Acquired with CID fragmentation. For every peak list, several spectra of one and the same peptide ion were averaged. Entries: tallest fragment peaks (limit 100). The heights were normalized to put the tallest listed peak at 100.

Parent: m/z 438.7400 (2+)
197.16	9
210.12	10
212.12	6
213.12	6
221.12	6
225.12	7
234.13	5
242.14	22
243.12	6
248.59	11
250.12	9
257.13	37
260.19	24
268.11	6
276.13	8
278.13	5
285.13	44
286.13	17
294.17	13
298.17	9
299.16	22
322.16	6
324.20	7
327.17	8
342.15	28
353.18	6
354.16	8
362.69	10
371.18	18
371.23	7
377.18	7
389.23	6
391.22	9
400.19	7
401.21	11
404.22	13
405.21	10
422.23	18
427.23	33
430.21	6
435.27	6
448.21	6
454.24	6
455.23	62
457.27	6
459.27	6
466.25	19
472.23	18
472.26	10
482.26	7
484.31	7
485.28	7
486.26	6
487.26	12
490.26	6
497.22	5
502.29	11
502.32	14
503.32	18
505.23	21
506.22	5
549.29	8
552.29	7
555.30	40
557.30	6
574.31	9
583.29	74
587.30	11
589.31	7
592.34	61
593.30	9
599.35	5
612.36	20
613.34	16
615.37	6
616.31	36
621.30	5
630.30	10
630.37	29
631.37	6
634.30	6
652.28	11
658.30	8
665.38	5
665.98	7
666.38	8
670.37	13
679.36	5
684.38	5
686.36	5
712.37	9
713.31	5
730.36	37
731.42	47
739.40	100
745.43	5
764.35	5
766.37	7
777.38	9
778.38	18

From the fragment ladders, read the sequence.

Precursor: m/z 438.7400; charge: 2+; neutral mass: 875.465 Da.

y series, read from the C-terminus, beginning at water plus a proton (19.018):
y 422.23: +403.21 = a gap (residues unknown)
y 592.34: +170.11 = tentatively A + V, or G + L/I, order unknown
y 739.40: +147.06 = F
Interval from the last y ion to the full peptide (MH+): 137.07 = H

b ladder, read from the N-terminal end, beginning with a proton (1.007):
b2 285.13: +284.12 = tentatively F + H, order unknown
b3 342.15: +57.02 = G
b4 455.23: +113.08 = L/I
b5 583.29: +128.06 = Q
b6 730.36: +147.07 = F
Spacing between the final b ion and MH+ minus water: 128.10 = K

Calculated mass 875.465 Da; matched peptide HFGLQFK. These steps cannot tell L from I.

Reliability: 0.98
Peaks accounted for:
  257.13 a2
  285.13 b2
  286.13 b2 iso1
  299.16 int. GLQ
  342.15 b3
  404.22 y3-H2O
  405.21 y3-NH3
  422.23 y3
  427.23 a4
  455.23 b4
  555.30 a5
  583.29 b5
  592.34 y5
  730.36 b6
  739.40 y6